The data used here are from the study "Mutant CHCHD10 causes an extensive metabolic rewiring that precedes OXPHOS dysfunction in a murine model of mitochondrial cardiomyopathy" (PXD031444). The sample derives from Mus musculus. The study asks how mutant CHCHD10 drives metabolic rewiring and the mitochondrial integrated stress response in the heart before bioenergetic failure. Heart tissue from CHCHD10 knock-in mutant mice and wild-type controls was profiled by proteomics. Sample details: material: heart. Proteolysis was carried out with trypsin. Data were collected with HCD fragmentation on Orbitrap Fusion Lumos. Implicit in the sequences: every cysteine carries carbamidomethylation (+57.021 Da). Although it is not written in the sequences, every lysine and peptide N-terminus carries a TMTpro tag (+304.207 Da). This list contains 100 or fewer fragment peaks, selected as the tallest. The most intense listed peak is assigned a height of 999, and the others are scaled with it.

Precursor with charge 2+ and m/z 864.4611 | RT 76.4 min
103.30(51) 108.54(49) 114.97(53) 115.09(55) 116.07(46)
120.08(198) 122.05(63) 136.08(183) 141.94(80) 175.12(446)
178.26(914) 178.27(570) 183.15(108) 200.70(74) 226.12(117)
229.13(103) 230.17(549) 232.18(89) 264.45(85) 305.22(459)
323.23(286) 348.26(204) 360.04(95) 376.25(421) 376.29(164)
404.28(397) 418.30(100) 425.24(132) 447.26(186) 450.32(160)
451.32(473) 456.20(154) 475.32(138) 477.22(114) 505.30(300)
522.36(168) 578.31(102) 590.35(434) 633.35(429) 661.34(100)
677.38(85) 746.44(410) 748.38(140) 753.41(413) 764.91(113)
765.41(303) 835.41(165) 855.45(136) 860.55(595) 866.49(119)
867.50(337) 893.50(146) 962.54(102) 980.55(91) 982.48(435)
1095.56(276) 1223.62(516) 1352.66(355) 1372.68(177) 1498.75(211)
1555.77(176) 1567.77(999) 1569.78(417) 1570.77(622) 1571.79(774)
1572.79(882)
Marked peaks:
* 175.12 = y1+
* 477.22 = y4+
* 661.34 = y6+
* 748.38 = y7+
* 835.41 = y8+
* 982.48 = y9+
* 1095.56 = y10+
* 1223.62 = y11+
* 1352.66 = y12+
* 376.25 = b1+
* 505.30 = b2+
* 633.35 = b3+
* 746.44 = b4+
* 893.50 = b5+
* 980.55 = b6+
* 229.13 = y2-NH3+
* 348.26 = a1+
* 855.45 = precursor-H2O++
* 120.08 = Imm-F
* 305.22 = cleaved tag
Likeliest peptide: AEQLFSSALCAAR
ID confidence: very strong
Runners-up: none in contention
Mods: only the fixed ones; Calculated mass: 1726.8997 Da; Mass error: +4.6 ppm; Matched intensity: 31%; Bond coverage: 9 of 12
Probably mixed in: VADYIPQLAK [z=2] - y1+ 451.32, b2+ 475.32, y2+ 522.36, b3+ 590.35, b4+ 753.41, y5+ 860.55, b5+ 866.49